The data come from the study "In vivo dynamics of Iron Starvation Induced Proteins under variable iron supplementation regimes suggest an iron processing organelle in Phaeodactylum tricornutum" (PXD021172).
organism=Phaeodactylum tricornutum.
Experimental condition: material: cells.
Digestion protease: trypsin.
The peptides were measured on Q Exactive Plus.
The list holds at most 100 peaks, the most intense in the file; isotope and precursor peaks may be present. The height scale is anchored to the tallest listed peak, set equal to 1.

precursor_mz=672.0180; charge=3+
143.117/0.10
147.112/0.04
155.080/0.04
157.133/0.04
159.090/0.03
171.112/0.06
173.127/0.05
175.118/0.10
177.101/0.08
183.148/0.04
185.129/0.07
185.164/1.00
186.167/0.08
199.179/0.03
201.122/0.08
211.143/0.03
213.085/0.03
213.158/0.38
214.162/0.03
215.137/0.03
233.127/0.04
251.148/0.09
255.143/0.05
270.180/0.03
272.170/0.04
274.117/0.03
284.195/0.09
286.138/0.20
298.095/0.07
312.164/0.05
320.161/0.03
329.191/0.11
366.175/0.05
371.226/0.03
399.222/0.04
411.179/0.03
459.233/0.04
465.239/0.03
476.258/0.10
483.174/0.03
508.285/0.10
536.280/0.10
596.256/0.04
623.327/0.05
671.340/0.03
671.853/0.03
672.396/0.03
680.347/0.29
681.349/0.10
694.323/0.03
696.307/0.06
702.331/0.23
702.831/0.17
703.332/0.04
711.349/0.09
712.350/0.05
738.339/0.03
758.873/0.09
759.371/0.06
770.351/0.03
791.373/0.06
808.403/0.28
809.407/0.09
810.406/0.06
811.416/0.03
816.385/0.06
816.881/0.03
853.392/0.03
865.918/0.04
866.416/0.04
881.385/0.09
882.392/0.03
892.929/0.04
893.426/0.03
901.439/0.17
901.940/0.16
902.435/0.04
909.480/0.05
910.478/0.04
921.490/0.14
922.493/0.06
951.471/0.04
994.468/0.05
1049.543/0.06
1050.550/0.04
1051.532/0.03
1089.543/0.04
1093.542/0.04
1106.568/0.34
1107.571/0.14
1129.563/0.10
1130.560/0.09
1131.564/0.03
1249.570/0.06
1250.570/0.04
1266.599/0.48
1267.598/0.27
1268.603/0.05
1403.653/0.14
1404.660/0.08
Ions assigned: y1 +R = 175.118, y2 +P = 272.170, y3 +G = 329.191, y4 +F = 476.258, y5 +F = 623.327, y5²⁺ = 312.164, y6 +G = 680.347, y7 +Q = 808.403, y8 +I = 921.490, y9 +Q = 1049.543, y10 +G = 1106.568, y11 +C(cam) = 1266.599, y12 +H = 1403.653, y12²⁺ = 702.331, y13²⁺ +L = 758.873, y14²⁺ +D = 816.385, y15²⁺ +V = 865.918, y16²⁺ +A = 901.439, b2 +VI = 213.158, b3 +A = 284.195, b10 = 1093.542, y2-NH3 = 255.143, y4-NH3 = 459.233, y7-NH3 = 791.373, y10-NH3 = 1089.543, y11-NH3 = 1249.570, y16-NH3²⁺ = 892.929, a2 = 185.164, internal AV-CO = 143.117, internal GP = 155.080, internal IA-CO = 157.133, internal AV = 171.112, internal IA = 185.129, internal LH = 251.148, internal AVD = 286.138, internal HC(cam) = 298.095, internal DLH = 366.175, internal IAVD = 399.222, internal LHC(cam) = 411.179, internal VDLH = 465.239, internal HC(cam)GQ = 483.174, a2 isotope = 186.167, b2 isotope = 214.162, y6 isotope = 681.349, y12²⁺ isotope = 702.831, y12²⁺ 2nd isotope = 703.332, y13²⁺ isotope = 759.371, y7 isotope = 809.407, y7 2nd isotope = 810.406, y7 3rd isotope = 811.416, y14²⁺ isotope = 816.881, y15²⁺ isotope = 866.416, y16-NH3²⁺ isotope = 893.426, y16²⁺ isotope = 901.940, y16²⁺ 2nd isotope = 902.435, y8 isotope = 922.493, y9 isotope = 1050.550, y10 isotope = 1107.571, y11-NH3 isotope = 1250.570, y11 isotope = 1267.598, y11 2nd isotope = 1268.603, y12 isotope = 1404.660
Candidate peptides: {"VIAVDLHC(cam)GQIQGFFGPR": "99%"}
Modified residues: carbamidomethylation on C8; Formula: C91H140N26O24S; Calculated monoisotopic mass: 2013.0255 Da; Matched intensity: 79%; Backbone bonds with an ion: 16 of 17; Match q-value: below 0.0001; Organism: Phaeodactylum tricornutum; Measured neutral mass: 2013.032 Da; Order not shown by the fragments: V1-I2